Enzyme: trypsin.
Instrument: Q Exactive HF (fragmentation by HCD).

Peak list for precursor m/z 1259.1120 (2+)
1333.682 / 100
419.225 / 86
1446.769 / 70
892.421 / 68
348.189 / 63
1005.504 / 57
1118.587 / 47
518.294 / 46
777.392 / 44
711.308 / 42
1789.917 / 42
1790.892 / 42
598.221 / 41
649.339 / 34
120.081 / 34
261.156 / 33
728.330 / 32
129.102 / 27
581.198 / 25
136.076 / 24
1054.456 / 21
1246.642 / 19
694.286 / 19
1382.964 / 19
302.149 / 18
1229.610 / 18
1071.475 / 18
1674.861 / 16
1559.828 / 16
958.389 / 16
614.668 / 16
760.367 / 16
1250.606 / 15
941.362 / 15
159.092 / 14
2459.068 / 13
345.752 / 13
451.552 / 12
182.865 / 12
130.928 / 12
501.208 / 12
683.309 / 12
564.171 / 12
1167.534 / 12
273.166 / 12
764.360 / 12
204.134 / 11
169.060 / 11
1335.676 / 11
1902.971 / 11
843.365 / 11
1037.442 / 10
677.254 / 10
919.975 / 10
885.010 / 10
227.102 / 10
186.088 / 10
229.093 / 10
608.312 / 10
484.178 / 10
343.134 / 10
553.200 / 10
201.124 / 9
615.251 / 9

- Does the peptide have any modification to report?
  The answer is no.

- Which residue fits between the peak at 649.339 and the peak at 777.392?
  Delta = 128.053; match: glutamine (Q) (residue mass 128.059).

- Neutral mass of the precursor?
  That works out to 2516.209 Da: (m/z − 1.00728) × 2.

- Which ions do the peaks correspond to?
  [(204.134, "y2"), (261.156, "y3"), (348.189, "y4"), (419.225, "y5"), (518.294, "y6"), (649.339, "y7"), (777.392, "y8"), (892.421, "y9"), (1005.504, "y10"), (1118.587, "y11"), (1246.642, "y12"), (1333.682, "y13"), (1446.769, "y14"), (1559.828, "y15"), (1674.861, "y16"), (1789.917, "y17"), (1902.971, "y18"), (501.208, "b5"), (615.251, "b6"), (728.330, "b7"), (843.365, "b8"), (958.389, "b9"), (1071.475, "b10"), (129.102, "y1-18"), (760.367, "y8-17"), (1229.610, "y12-17"), (484.178, "b5-17"), (598.221, "b6-17"), (711.308, "b7-17"), (941.362, "b9-17"), (1054.456, "b10-17"), (1167.534, "b11-17"), (1250.606, "precursor-17^2+"), (186.088, "int GQ"), (201.124, "int LS"), (229.093, "int NN")]

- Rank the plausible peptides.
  {"SGQNNNIDDILSQLLDQMVASGGK": 0.99}

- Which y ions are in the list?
  y2, y3, y4, y5, y6, y7, y8, y9, y10, y11, y12, y13, y14, y15, y16, y17 and y18.

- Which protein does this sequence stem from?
  Peroxisomal membrane protein import receptor PEX19 (PEX19, Q07418), residues 171 to 194.